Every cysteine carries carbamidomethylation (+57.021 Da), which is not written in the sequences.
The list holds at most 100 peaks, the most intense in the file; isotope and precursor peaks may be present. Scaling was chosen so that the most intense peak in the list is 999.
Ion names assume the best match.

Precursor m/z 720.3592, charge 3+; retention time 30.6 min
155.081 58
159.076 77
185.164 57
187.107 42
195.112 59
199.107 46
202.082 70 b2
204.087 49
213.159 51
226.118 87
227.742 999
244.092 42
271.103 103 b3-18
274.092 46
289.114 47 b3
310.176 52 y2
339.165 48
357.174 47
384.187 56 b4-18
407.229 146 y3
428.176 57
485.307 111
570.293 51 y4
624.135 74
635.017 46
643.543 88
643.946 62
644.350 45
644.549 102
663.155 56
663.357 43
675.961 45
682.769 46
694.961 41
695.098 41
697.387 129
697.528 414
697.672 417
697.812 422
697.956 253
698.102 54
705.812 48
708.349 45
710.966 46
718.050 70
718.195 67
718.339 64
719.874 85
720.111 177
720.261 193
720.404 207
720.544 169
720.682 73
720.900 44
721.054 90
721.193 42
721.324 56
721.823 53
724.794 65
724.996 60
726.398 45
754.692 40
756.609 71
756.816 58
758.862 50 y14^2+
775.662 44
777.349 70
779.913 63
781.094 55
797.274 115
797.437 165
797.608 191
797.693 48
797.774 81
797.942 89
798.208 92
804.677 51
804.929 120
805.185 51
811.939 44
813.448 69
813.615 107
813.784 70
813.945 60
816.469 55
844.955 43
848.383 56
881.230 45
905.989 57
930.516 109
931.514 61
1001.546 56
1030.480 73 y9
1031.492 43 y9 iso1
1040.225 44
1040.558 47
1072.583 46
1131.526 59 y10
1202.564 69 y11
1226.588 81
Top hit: SNSIAAVSVQATGTQSSYPYK
Estimated probability: 0.90
Modifications: none
Monoisotopic mass: 2158.0542 Da
Backbone bonds with an ion: 9 of 20
Neutral mass: 2158.056 Da
Residues whose order the peaks leave open: S1-N2, I4-V7, S8-Q10, G13-S17, Y20-K21

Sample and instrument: Enzyme used for proteolysis: trypsin. Tandem mass spectra were obtained by HCD.